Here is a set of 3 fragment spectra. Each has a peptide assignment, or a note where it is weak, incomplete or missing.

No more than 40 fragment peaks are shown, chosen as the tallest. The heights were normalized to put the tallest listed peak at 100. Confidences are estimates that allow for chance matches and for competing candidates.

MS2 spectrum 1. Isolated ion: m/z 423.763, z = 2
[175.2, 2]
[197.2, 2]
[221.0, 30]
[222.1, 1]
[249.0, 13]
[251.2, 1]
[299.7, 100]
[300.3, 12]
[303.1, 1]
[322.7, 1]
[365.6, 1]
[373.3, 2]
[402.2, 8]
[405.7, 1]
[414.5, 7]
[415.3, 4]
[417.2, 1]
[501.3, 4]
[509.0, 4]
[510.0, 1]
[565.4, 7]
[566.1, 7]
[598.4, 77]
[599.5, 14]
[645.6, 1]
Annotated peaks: y(1) = 175.2, a(2) = 221.0, b(2) = 249.0, y(5)^2 = 299.7, y(6)^2 = 373.3, y(3) = 402.2, y(4) = 501.3, y(5) = 598.4, y(5)+i = 599.5
Assignment: TFPVVKR (confidence 0.95)
Modifications: none | Share of listed intensity explained: 83% | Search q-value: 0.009

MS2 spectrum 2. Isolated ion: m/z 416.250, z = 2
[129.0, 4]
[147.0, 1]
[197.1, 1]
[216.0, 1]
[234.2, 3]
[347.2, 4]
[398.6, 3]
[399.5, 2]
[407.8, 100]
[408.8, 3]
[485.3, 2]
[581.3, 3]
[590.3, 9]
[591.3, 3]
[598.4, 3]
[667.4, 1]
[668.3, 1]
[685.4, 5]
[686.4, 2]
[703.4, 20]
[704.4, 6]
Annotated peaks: y(2) = 234.2, y(3) = 347.2, b(4) = 485.3, b(5)-17 = 581.3, y(5) = 590.3, y(5)+i = 591.3, b(5) = 598.4, b(6)-18 = 667.4, b(6)-17 = 668.3, y(6) = 703.4, y(6)+i = 704.4
Assignment: KLNEISK (confidence 0.85)
Modifications: none | Share of listed intensity explained: 31% | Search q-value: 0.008

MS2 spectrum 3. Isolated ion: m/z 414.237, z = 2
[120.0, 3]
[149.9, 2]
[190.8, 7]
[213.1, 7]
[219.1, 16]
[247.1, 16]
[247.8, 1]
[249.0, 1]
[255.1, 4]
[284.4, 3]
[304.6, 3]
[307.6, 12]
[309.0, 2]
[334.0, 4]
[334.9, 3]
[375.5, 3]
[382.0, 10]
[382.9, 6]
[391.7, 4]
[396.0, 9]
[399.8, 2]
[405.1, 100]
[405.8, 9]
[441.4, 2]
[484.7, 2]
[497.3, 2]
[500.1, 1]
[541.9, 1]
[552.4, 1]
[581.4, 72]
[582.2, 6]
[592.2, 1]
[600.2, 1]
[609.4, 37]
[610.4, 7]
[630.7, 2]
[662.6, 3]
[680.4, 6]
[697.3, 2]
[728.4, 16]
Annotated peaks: none
Assignment: not identified

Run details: The sample was obtained from Homo sapiens. Sample conditions: strain: MCF-7; material: cells; extract: immunoprecipitate, in-gel trypsin digest. The peptides result from digestion with trypsin. Fragments were measured at unit resolution, so match them within 0.5 m/z.